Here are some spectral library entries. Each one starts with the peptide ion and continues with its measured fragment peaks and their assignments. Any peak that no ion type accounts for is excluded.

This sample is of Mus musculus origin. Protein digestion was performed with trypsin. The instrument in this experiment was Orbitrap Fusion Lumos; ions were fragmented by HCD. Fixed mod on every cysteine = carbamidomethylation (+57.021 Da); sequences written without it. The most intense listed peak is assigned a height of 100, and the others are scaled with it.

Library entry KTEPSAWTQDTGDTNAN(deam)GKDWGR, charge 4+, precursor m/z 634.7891
• 159.091	72 <imm(W)>
• 175.119	15 <y1>
• 217.082	10 <int DT>
• 230.113	19 <int TQ>
• 244.093	12 <int QD>
• 256.128	29 <int PSA>
• 345.142	14 <int TQD>
• 359.193	22 <b3>
• 359.685	25 <y6++>
• 418.219	76 <y3>
• 442.209	23 <int PSAW>
• 509.742	15 <y9++>
• 533.247	43 <y4>
• 551.757	13 <y10-NH3++>
• 560.262	50 <y10++>
• 596.303	22 <b6-H2O>
• 614.314	73 <b6>
• 617.779	22 <y11++>
• 630.542	11 <prec-NH3++++>
• 646.287	88 <y12++>
• 687.800	26 <y13-H2O++>
• 696.811	73 <y13++>
• 718.364	66 <y6>
• 745.321	22 <y14-H2O++>
• 745.818	34 <y14-NH3++>
• 754.332	100 <y14++>
• 782.388	27 <b7-H2O>
• 800.396	70 <b7>
• 809.342	13 <y15-H2O++>
• 809.844	38 <y15-NH3++>
• 818.348	17 <y15++>
• 833.393	74 <y7>
• 868.872	15 <y16++>
• 883.436	23 <b8-H2O>
• 901.442	19 <b8>
• 904.429	41 <y8>
• 1119.514	17 <y10>
• 1144.536	13 <b10>
Assignment confidence: 99%